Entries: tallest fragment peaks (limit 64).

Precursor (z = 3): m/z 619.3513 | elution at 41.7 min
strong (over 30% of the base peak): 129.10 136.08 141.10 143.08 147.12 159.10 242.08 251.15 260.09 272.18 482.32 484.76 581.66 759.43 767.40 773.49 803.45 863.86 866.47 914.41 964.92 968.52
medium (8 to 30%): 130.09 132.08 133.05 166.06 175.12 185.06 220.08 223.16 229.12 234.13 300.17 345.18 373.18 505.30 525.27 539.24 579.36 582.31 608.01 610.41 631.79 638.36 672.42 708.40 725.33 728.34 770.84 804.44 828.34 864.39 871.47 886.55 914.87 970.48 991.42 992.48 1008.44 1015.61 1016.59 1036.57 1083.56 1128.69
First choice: LHGEQYLELYKPLPR (0.99)
Modified residues: none
Mass error: +17.7 ppm
Explained intensity: 26%
Cleavages seen: 9 of 14
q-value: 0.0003
Termini: one end was not made by the enzyme
Fragment ions: 482.32: y4; 251.15: b2; 136.08: Y immonium; 803.45: y13(2+); 581.66: y14(3+); 773.49: y6; 970.48: b8; 1015.61: y8; 610.41: y5; 175.12: y1; 886.55: y7; 223.16: a2; 728.34: b6; 1128.69: y9; 1083.56: b9

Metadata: The sample was obtained from Homo sapiens. Recorded for this sample: strain: HK-2; material: cells; treatment: sodium oxalate. Proteolysis: trypsin. Note that the data were acquired on Q Exactive with HCD fragmentation.